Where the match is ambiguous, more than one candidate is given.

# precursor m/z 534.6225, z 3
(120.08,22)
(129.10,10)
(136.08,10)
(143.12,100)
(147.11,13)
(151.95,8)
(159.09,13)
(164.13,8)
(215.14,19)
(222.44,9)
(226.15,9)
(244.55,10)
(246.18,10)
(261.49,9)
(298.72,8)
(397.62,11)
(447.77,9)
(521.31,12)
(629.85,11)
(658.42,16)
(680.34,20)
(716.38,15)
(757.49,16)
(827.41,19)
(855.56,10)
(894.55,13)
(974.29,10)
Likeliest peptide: GISSTDFHVLEGLVK
Reliability: 99%
Theoretical neutral mass: 1600.8461 Da
Error: -0.3 ppm
Backbone bonds with an ion: 7 of 14
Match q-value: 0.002
Protein's organism: Trichoplusia ni
Residues the ladder does not order: G1-I2, S3-D6, L10-L13
Interpreted peaks: y1 147.11; y2 246.18; y6 658.42; y7 757.49; y8 894.55; y8^2 447.77; y9^2 521.31; y13^2 716.38; y1-18 129.10; a2 143.12; imm F 120.08

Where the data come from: The sample was taken from Trichoplusia ni. Sample details: strain: High Five cells; material: purified recombinant human UBR4/KCMF1/CALM1 complex with copurified insect proteins; extract: HisTrap affinity and size-exclusion purification. Peptides were generated by digestion with trypsin. How were the spectra acquired? On Orbitrap Exploris 480, using HCD.